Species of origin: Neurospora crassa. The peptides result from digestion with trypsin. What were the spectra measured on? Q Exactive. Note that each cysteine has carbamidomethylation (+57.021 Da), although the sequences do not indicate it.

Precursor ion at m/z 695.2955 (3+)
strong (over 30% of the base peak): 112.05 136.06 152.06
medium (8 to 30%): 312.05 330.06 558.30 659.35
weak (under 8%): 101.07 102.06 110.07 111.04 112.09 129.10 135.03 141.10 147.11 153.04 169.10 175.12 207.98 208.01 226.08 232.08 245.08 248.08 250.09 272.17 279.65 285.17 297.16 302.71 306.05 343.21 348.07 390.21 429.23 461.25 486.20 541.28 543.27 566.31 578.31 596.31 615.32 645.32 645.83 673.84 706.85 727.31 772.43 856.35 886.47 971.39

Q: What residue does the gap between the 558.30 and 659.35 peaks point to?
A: Difference 101.05, in line with threonine (T) (residue mass 101.05).

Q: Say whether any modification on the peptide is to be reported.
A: Yes, this peptide carries phosphorylation on S6.

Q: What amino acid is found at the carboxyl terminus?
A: Arginine, written R.

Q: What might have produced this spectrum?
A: RQGSNS(ph)DEDENLTPAQSR - 95%

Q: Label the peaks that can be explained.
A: 175.12 is y1, 390.21 is y3, 461.25 is y4, 558.30 is y5, 279.65 is y5++, 659.35 is y6, 772.43 is y7, 886.47 is y8, 285.17 is b2, 429.23 is b4, 541.28 is y5-NH3, 727.31 is b7-H3PO4, 856.35 is b8-H3PO4, 971.39 is b9-H3PO4, 486.20 is b9-H3PO4++, 101.07 is imm Q, 102.06 is imm E, 112.09 is imm R-NH3

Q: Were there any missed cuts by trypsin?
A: Yes, 1; the enzyme did not cut after R1.

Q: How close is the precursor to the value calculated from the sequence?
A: +2.1 ppm, based on a calculated m/z of 695.2941.

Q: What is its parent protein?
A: BZIP transcription factor (NCU01994, V5IQK5), residues 127 to 144.

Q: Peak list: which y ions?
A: y1, y3, y4, y5, y6, y7 and y8.